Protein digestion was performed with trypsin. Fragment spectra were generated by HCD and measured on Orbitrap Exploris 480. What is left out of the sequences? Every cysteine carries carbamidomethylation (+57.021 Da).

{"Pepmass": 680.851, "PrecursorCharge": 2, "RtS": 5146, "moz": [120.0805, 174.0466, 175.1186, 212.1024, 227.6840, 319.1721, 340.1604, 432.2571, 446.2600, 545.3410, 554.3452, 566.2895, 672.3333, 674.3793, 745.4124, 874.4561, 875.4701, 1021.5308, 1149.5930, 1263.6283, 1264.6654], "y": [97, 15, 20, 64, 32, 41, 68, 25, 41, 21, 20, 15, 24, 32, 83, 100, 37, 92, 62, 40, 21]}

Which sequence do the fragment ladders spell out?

Precursor record: m/z 680.851 | charge 2+ | neutral mass 1359.687 Da.

The y ions, taken from the C-terminus, build up from water plus a proton (19.018):
y1 175.1186: +156.1008 = R
y3 319.1721: +144.0535 = a gap that fits G + S (order open)
y4 432.2571: +113.0850 = L/I
y5 545.3410: +113.0839 = L/I
y6 674.3793: +129.0383 = E
y7 745.4124: +71.0331 = A
y8 874.4561: +129.0437 = E
y9 1021.5308: +147.0747 = F
y10 1149.5930: +128.0622 = Q
y11 1263.6283: +114.0353 = N
MH+ minus the last y ion: 97.07 = P

b series, read from the N-terminus, starting from a proton (1.007):
b2 212.1024: +211.0951 = a gap that fits N + P (order open)
b3 340.1604: +128.0580 = Q

Putting the steps together: PNQFEAELL<gap 144.0535>R. This is not a full sequence. Mass does not tell L from I, so L stands for either.

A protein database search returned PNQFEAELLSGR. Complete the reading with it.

The gap of 144.0535 is SG, calculated 144.053.
The whole peptide comes to 1359.678 Da, against 1359.687 measured.

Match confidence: 0.99
Assignments: 175.1186 [y1 +R], 319.1721 [y3 +SG], 432.2571 [y4 +L], 545.3410 [y5 +L], 674.3793 [y6 +E], 745.4124 [y7 +A], 874.4561 [y8 +E], 1021.5308 [y9 +F], 1149.5930 [y10 +Q], 1263.6283 [y11 +N], 212.1024 [b2 +PN], 340.1604 [b3 +Q], 566.2895 [y10-H2O++], 672.3333 [prec-NH3++], 120.0805 [imm. F]